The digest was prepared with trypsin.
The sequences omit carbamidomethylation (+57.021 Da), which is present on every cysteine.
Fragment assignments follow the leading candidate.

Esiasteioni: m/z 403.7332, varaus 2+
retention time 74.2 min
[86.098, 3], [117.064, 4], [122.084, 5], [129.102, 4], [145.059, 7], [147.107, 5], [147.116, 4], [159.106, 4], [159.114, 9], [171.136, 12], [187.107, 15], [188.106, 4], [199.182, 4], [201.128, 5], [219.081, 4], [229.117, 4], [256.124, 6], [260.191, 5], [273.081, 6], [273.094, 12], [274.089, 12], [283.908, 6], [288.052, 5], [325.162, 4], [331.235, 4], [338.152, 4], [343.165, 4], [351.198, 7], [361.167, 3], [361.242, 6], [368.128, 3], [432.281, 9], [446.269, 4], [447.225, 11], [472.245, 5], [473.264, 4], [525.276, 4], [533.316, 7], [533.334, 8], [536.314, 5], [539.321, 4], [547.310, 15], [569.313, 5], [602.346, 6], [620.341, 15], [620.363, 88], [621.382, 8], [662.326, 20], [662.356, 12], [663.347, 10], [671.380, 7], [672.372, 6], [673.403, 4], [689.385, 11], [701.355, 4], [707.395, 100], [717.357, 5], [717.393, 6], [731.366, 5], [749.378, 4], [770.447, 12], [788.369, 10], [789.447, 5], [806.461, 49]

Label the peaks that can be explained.
| m/z | ion |
|---|---|
| 361.242 | y3 |
| 432.281 | y4 |
| 533.334 | y5 |
| 620.363 | y6 |
| 707.395 | y7 |
| 187.107 | b2 |
| 129.102 | y1-H2O |
| 602.346 | y6-H2O |
| 689.385 | y7-H2O |
| 256.124 | b3-H2O |
| 159.114 | a2 |
| 806.461 | parent |
| 86.098 | immonium L/I |

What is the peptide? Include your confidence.
VSSTATLK
Confidence: 90%
Other possibilities: VSSATTLK - 5%